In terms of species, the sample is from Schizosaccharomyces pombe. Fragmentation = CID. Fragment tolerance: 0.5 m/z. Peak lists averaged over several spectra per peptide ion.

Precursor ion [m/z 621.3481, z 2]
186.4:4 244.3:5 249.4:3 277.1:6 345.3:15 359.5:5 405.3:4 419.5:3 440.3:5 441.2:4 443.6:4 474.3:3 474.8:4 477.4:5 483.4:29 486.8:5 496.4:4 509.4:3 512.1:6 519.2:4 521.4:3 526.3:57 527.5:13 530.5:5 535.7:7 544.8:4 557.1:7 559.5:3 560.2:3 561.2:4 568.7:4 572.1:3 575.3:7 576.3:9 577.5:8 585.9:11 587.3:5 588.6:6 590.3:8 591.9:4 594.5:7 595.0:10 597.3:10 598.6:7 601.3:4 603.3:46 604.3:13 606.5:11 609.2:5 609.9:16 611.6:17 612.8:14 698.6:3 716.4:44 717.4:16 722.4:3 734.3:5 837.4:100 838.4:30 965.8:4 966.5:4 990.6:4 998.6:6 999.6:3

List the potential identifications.
YLKPVDPNAPK
Reliability: confident

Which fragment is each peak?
[(837.4, "y8"), (526.3, "y5"), (716.4, "b6"), (838.4, "y8 M+1"), (483.4, "y9(2+)"), (717.4, "b6 M+1"), (277.1, "b2"), (998.6, "b9"), (244.3, "y2"), (405.3, "b3"), (601.3, "b5"), (999.6, "b9 M+1"), (722.4, "y7-H2O")]

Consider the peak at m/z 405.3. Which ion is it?
That peak, m/z 405.3, is b3: the first 3 residues (YLK), charge 1+.

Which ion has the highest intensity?
m/z 837.4 = y8; the last 8 residues (PVDPNAPK), charge 1+.

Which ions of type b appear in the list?
b2, b3, b5, b6 and b9.

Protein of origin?
ER membrane protein complex subunit 3 (SPBC1711.03, Q9P787), residues 88 to 98.